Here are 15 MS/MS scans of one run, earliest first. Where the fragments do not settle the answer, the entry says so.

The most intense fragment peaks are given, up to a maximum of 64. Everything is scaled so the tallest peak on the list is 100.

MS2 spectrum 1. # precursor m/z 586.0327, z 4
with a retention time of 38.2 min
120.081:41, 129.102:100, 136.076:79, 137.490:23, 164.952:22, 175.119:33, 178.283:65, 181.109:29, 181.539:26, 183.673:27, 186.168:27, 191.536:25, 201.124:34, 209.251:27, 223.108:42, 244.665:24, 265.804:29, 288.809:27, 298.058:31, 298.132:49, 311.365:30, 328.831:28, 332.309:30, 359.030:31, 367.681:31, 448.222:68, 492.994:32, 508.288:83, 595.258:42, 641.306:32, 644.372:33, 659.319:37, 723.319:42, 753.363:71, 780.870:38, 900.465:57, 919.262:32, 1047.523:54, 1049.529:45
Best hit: KSTMM(ox)AGLSYAHFTQYGYLR
Probability: 0.65
Competing matches: KSTM(ox)MAGLSYAHFTQYGYLR, probability 0.25
These differ only in where the modification sits.
Peak identities (best match): 120.08 is imm(F); 136.08 is imm(Y); 175.12 is y_1; 298.13 is b_5 2+; 448.22 is b_4; 508.29 is y_4; 595.26 is b_5; 659.32 is b_7-CH4SO; 723.32 is b_7; 753.36 is y_12 2+; 900.47 is y_7; 1047.52 is y_8

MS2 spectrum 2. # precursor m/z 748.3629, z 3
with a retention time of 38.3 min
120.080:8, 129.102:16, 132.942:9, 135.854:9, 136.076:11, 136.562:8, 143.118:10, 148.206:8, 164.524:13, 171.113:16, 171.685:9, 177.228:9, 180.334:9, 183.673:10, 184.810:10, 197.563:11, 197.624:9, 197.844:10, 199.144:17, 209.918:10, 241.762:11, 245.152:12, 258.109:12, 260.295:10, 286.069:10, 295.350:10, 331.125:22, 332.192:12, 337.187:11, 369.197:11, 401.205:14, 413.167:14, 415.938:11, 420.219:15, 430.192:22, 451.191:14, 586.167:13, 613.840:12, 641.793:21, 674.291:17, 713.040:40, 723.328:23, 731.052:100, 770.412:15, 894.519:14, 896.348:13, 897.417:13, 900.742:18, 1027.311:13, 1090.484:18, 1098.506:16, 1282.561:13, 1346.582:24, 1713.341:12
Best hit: QSDVVVAVVGEAQGM(ox)AHEASSR
Probability: 0.60
Peak identities: 331.13 is b_3; 413.17 is b_4-NH3; 420.22 is y_4; 430.19 is b_4; 723.33 is y_14 2+; 897.42 is y_9-CH4SO; 1346.58 is y_13

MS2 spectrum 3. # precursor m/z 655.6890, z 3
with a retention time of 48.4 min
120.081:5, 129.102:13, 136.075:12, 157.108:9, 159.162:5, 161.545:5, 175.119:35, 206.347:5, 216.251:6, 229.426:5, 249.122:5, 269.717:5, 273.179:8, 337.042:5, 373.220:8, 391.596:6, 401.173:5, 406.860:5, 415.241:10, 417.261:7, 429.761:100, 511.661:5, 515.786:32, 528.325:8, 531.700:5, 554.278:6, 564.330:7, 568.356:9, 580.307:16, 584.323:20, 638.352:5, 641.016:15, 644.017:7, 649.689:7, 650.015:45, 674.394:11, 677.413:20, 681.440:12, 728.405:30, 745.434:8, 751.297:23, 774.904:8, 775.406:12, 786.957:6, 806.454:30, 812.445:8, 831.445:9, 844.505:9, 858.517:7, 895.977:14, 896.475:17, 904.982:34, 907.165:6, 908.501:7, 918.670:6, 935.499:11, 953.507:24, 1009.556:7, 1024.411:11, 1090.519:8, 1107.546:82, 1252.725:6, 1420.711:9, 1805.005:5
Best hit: RFIFLEEGDIAEITRR
Probability: 0.99
Peak identities: 120.08 is imm(F); 157.11 is y_1-H2O; 175.12 is y_1; 273.18 is y_4 2+; 373.22 is y_6 2+; 415.24 is y_3-NH3; 417.26 is b_3; 429.76 is y_7 2+; 515.79 is y_9 2+; 528.33 is y_4-NH3; 554.28 is b_9 2+; 564.33 is b_4; 580.31 is y_10 2+; 649.69 is parent-H2O 3+; 650.02 is parent-NH3 3+; 674.39 is y_5; 677.41 is b_5; 728.41 is y_6-NH3; 745.43 is y_6; 774.90 is y_13 2+; 775.41 is y_13 2+ isotope; 806.45 is b_6; 831.45 is y_14 2+; 858.52 is y_7; 895.98 is b_15 2+; 896.48 is y_15-NH3 2+; 904.98 is y_15 2+; 935.50 is b_7; 1090.52 is b_9-NH3; 1107.55 is b_9; 1420.71 is b_12

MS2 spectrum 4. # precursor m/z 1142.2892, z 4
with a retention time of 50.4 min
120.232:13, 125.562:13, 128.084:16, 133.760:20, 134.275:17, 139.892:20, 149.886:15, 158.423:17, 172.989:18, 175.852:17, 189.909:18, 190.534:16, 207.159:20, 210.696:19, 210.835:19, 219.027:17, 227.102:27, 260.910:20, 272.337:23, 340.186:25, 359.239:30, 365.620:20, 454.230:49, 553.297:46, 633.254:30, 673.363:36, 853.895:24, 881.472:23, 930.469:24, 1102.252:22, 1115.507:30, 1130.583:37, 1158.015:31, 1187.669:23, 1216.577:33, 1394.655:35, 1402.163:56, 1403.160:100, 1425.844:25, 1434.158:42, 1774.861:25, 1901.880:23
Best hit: AAM(ox)EDVLKVQDQNQIPELNVYQC(cam)GTYQM(ox)HSLQEAQDIAR
Probability: 0.60
Peak identities: 340.19 is int IPE; 359.24 is y_3; 454.23 is int PELN; 553.30 is int PELNV; 633.25 is b_6; 673.36 is y_6; 930.47 is y_8; 1130.58 is y_10; 1158.02 is y_19 2+; 1216.58 is b_11; 1402.16 is y_24-CH4SO 2+; 1434.16 is y_24 2+; 1901.88 is y_32-H2O 2+

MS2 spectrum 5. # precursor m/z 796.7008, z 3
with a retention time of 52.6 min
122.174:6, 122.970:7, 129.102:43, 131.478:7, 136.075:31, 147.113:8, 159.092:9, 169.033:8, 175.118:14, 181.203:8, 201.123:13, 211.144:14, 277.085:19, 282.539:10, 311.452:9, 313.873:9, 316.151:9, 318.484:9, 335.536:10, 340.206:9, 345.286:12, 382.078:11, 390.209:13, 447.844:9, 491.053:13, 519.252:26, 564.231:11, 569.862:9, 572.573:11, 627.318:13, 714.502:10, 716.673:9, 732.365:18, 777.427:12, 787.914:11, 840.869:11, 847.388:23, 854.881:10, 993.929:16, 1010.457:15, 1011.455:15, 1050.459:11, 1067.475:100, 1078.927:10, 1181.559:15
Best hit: WTPIM(ox)STVM(ox)EIGYDNVESQR
Probability: 0.90
Peak identities: 136.08 is imm(Y); 159.09 is imm(W); 175.12 is y_1; 201.12 is int TV; 211.14 is int PI; 277.09 is int M(ox)E; 316.15 is int VES; 390.21 is y_3; 519.25 is y_4; 732.37 is y_6; 847.39 is y_7; 993.93 is y_17-NH3 2+; 1010.46 is y_8; 1011.46 is y_8 isotope; 1050.46 is y_9-NH3; 1067.48 is y_9

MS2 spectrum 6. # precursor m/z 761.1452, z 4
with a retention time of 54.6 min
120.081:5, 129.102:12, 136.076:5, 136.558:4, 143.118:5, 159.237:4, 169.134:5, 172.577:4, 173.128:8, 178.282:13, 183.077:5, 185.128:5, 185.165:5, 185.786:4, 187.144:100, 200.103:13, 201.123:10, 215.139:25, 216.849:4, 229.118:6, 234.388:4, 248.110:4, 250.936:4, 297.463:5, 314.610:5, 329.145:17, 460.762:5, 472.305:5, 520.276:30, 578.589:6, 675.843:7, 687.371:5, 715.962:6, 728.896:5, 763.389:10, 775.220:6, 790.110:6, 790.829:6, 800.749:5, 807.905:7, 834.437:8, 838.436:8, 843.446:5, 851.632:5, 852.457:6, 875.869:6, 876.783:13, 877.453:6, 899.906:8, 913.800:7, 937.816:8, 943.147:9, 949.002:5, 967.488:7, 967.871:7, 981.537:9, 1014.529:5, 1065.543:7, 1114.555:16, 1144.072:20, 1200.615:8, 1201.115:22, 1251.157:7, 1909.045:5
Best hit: TLAQEVLGTTKVTYGEHVFDFGKPFEK
Probability: 0.90
Peak identities: 120.08 is imm(F); 129.10 is y_1-H2O; 136.08 is imm(Y); 173.13 is int VT-CO; 185.13 is int LA; 187.14 is a_2; 200.10 is int AQ; 201.12 is int VT; 215.14 is b_2; 229.12 is int EV; 329.15 is int AQE; 520.28 is y_4; 675.84 is y_11 2+; 800.75 is y_21 3+; 852.46 is y_7; 876.78 is y_23 3+; 943.15 is y_25 3+; 967.49 is y_8; 1014.53 is parent 3+; 1114.56 is y_9; 1144.07 is y_20 2+; 1200.62 is y_21 2+; 1201.12 is y_21 2+ isotope

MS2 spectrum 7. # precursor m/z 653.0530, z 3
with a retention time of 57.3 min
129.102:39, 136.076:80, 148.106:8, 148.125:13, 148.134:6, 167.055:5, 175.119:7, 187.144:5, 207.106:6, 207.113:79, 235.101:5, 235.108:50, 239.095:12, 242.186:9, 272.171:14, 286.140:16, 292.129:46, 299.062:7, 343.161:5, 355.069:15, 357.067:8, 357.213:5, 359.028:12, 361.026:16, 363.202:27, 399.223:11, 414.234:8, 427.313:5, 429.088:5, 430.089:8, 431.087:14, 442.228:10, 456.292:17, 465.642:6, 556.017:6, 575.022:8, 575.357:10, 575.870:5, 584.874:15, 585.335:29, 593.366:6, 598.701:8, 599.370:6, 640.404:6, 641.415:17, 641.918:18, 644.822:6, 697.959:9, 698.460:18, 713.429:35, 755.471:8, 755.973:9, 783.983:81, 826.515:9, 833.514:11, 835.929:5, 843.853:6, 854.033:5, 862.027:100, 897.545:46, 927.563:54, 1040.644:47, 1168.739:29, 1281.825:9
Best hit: YAGVGDIIKITIKEAIPR
Probability: 0.99
Peak identities: 136.08 is imm(Y); 175.12 is y_1; 207.11 is a_2; 235.11 is b_2; 242.19 is int IK; 272.17 is y_2; 286.14 is int GDI; 292.13 is b_3; 399.22 is int GDII; 456.29 is y_4; 556.02 is y_15 3+; 575.02 is y_16 3+; 575.36 is y_16 3+ isotope; 575.87 is y_10-H2O 2+; 584.87 is y_10 2+; 585.34 is y_5; 598.70 is y_17 3+; 641.42 is y_11 2+; 641.92 is y_11 2+ isotope; 697.96 is y_12 2+; 713.43 is y_6; 755.47 is y_13 2+; 755.97 is y_13 2+ isotope; 783.98 is y_14 2+; 826.52 is y_7; 833.51 is y_15 2+; 862.03 is y_16 2+; 897.55 is y_17 2+; 927.56 is y_8; 1040.64 is y_9; 1168.74 is y_10; 1281.83 is y_11

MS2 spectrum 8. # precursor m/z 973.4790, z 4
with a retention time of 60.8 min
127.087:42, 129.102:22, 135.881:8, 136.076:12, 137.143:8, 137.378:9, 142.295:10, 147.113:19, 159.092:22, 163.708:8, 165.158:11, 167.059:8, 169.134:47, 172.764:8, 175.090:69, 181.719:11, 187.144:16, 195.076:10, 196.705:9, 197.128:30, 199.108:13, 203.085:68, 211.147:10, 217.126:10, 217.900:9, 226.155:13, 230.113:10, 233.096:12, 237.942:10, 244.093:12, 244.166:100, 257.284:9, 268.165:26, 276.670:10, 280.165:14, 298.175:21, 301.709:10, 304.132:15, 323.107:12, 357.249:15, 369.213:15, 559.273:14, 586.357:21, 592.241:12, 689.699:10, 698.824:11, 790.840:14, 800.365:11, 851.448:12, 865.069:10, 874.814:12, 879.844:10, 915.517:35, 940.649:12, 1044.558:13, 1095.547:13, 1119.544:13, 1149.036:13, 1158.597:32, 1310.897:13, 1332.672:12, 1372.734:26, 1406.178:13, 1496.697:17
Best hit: AMTPVAWWM(ox)LHEETVYKGGDTVTLNETDLTQIPK
Probability: 0.90
Peak identities: 129.10 is y_1-H2O; 136.08 is imm(Y); 147.11 is y_1; 159.09 is imm(W); 169.13 is int PV-CO; 175.09 is a_2; 197.13 is int PV; 199.11 is int TP; 203.09 is b_2; 226.16 is y_2-H2O; 230.11 is int TQ; 233.10 is int MT; 244.09 is int NE; 244.17 is y_2; 268.17 is int PVA; 280.17 is int TPV-H2O; 298.18 is int TPV; 304.13 is b_3; 357.25 is y_3; 369.21 is int TPVA; 586.36 is y_5; 915.52 is y_8; 1044.56 is y_9; 1158.60 is y_10; 1372.73 is y_12

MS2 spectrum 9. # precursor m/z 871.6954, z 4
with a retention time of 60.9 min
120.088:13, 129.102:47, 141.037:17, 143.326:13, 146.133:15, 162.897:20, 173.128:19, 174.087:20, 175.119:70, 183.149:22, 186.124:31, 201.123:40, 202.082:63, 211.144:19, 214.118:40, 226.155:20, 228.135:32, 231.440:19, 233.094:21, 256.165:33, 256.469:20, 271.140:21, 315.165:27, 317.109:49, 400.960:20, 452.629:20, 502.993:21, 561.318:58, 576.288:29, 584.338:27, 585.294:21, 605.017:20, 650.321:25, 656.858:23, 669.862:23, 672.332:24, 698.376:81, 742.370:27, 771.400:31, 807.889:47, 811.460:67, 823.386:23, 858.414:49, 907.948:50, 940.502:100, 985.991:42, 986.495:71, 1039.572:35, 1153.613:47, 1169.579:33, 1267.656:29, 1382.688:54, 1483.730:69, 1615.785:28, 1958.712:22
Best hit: NSDVAKGVVETSLNVGVVTMTDNNVEIHC(cam)LIR
Probability: 0.99
Peak identities: 173.13 is int SL-CO; 174.09 is a_2; 175.12 is y_1; 186.12 is int KG; 201.12 is int SL; 202.08 is b_2; 214.12 is int NV; 228.14 is int LN; 233.09 is int TM; 256.17 is int GVV; 271.14 is int NVG; 315.17 is int SLN; 317.11 is b_3; 561.32 is y_4; 585.29 is b_12-H2O 2+; 672.33 is b_7; 698.38 is y_5; 742.37 is y_12 2+; 771.40 is b_8; 807.89 is y_13 2+; 811.46 is y_6; 858.41 is y_14 2+; 907.95 is y_15 2+; 940.50 is y_7; 985.99 is y_17 2+; 986.50 is y_17 2+ isotope; 1039.57 is y_8; 1153.61 is y_9; 1169.58 is b_12-H2O; 1267.66 is y_10; 1382.69 is y_11; 1483.73 is y_12

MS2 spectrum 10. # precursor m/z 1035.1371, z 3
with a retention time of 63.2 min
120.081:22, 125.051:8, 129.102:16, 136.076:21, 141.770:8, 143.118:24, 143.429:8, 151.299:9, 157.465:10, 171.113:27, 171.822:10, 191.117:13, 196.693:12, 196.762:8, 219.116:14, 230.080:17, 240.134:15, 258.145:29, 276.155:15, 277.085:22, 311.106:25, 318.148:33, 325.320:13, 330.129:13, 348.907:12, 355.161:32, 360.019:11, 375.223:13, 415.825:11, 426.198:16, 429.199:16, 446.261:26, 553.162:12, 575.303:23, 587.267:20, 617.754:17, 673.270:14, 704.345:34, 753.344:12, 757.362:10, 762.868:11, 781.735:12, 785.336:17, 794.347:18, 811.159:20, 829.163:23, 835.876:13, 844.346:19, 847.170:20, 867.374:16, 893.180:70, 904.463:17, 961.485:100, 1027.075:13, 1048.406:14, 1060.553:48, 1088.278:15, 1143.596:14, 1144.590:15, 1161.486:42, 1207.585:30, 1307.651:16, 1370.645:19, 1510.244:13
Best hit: GIM(ox)EGEYDHLPEQAFYM(ox)VGSIEEAVEK
Probability: 0.99
Peak identities: 120.08 is imm(F); 129.10 is y_1-H2O; 136.08 is imm(Y); 143.12 is a_2; 171.11 is b_2; 258.15 is y_2-H2O; 276.16 is y_2; 277.09 is int M(ox)E; 311.11 is int YM(ox); 318.15 is b_3; 330.13 is int EEA; 355.16 is int PEQ; 375.22 is y_3; 426.20 is int PEQA; 429.20 is int EEAV; 446.26 is y_4; 575.30 is y_5; 704.35 is y_6; 785.34 is b_14-NH3 2+; 867.37 is b_15 2+; 904.46 is y_8; 961.49 is y_9; 1048.41 is b_9; 1060.55 is y_10; 1161.49 is b_10; 1207.59 is y_11; 1370.65 is y_12

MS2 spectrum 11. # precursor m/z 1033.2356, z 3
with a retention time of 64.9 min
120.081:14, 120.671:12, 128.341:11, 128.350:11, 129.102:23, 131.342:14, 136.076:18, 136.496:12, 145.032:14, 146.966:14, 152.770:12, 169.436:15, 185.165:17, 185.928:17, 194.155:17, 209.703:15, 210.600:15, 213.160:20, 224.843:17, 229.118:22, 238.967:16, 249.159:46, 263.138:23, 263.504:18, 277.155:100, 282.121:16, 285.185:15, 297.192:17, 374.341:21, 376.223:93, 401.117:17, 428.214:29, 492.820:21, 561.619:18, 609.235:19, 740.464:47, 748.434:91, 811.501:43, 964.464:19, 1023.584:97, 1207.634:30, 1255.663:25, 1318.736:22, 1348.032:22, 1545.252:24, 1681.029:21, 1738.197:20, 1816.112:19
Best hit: LYVLVFTTEKDLQQTTQLLDPAKAYAK
Probability: 0.60
Peak identities: 120.08 is imm(F); 129.10 is y_1-H2O; 136.08 is imm(Y); 249.16 is a_2; 277.16 is b_2; 297.19 is int PAK; 376.22 is b_3; 748.43 is y_7; 1255.66 is y_22 2+; 1318.74 is y_12

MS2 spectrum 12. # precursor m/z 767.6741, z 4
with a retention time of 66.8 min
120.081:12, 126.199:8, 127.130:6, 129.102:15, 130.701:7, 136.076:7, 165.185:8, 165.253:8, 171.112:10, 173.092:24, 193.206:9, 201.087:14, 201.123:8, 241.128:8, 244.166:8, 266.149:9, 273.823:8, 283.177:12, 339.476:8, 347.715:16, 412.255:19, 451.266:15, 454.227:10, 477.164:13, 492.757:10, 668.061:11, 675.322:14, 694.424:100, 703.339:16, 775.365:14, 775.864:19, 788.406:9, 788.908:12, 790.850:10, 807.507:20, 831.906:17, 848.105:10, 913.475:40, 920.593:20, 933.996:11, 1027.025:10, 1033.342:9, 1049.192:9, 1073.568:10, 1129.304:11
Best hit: AEM(ox)ELFAAQAKEVDIIVTTALIPGKPAPK
Probability: 0.90
Peak identities: 120.08 is imm(F); 129.10 is y_1-H2O; 173.09 is a_2; 201.09 is b_2; 201.12 is int VT; 244.17 is y_2; 266.15 is int PAP; 283.18 is int PGK; 347.72 is y_7 2+; 412.26 is y_4; 451.27 is int PGKPA; 477.16 is b_4; 694.42 is y_7; 775.37 is b_14 2+; 775.86 is b_14 2+ isotope; 807.51 is y_8; 831.91 is b_15 2+; 920.59 is y_9

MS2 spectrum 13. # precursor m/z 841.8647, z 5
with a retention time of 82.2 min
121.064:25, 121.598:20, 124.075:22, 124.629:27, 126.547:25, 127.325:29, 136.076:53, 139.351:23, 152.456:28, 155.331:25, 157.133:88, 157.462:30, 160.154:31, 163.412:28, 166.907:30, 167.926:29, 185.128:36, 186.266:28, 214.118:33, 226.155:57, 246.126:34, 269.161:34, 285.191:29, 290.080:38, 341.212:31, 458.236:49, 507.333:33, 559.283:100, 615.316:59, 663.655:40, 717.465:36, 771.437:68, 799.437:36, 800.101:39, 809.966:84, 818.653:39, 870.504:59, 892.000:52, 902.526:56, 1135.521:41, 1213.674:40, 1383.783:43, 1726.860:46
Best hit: AIPKEM(ox)LPLVDKPLIQYVVNEC(cam)IAAGITEIVLVTHSSK
Probability: 0.60
Peak identities: 136.08 is imm(Y); 157.13 is a_2; 185.13 is b_2; 458.24 is y_4; 559.28 is y_5; 615.32 is int PKEM(ox)L; 771.44 is y_7; 799.44 is b_7; 870.50 is y_8; 1213.67 is y_11; 1383.78 is y_13

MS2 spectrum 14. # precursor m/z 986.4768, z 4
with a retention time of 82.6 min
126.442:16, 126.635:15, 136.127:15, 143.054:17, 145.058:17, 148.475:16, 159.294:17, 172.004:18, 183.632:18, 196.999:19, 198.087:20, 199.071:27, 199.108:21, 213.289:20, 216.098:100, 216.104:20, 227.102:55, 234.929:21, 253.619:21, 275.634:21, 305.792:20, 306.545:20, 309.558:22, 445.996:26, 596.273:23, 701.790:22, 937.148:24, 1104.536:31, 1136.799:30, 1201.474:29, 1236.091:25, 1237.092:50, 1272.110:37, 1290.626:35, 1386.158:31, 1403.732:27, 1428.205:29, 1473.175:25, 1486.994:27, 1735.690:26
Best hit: NTSPEIAEAIFEVAGYDEKM(ox)AEKIWEEGSDEVLVK
Probability: 0.60
Peak identities: 198.09 is b_2-H2O; 199.07 is b_2-NH3; 216.10 is b_2; 1104.54 is y_10; 1236.09 is y_21 2+; 1290.63 is y_11; 1403.73 is y_12

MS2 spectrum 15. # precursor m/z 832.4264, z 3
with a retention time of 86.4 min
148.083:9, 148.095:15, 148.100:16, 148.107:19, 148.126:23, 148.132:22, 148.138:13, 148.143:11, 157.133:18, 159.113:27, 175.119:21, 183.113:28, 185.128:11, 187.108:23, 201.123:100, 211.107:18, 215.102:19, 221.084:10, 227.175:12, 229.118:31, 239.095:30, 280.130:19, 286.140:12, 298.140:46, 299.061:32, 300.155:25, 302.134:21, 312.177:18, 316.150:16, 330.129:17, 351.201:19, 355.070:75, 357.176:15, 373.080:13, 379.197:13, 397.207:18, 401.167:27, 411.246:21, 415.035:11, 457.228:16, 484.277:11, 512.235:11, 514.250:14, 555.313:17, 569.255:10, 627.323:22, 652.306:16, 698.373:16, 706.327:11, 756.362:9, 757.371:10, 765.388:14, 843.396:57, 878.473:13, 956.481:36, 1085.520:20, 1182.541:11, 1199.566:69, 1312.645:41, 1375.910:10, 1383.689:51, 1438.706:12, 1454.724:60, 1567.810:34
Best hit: EVSVDVDALLAAINEISESEVHR
Probability: 0.99
Peak identities: 157.13 is int AL-CO; 159.11 is int VS-CO; 175.12 is y_1; 185.13 is int AL; 187.11 is int VS; 201.12 is a_2; 211.11 is b_2-H2O; 215.10 is int VD; 227.18 is int LL; 229.12 is b_2; 286.14 is int VDA; 298.14 is b_3-H2O; 300.16 is int DAL; 302.13 is int SVD; 312.18 is y_2; 316.15 is b_3; 330.13 is int DVD; 357.18 is int INE; 397.21 is b_4-H2O; 401.17 is int DVDA; 411.25 is y_3; 512.24 is b_5-H2O; 627.32 is y_5; 756.36 is y_6; 843.40 is y_7; 956.48 is y_8; 1085.52 is y_9; 1182.54 is y_10-NH3; 1199.57 is y_10; 1312.65 is y_11; 1383.69 is y_12; 1454.72 is y_13; 1567.81 is y_14

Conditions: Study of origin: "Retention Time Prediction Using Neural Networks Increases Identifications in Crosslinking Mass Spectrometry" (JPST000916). Organism of origin: Escherichia coli. The study develops a neural network (xiRT) to predict chromatographic retention times of crosslinked peptides and uses them to rescore crosslink identifications. Data come from a DSS-crosslinked E. coli lysate separated by SEC, SCX, hSAX and reversed-phase chromatography, and from a crosslinked Fanconi anaemia monoubiquitin ligase complex separated by SCX and reversed phase. Sample details: material: Fanconi anaemia monoubiquitin ligase complex; extract: SCX fractionation; fraction: SCX 25 to 28. Proteins were proteolysed with trypsin. The instrument in this experiment was Q Exactive.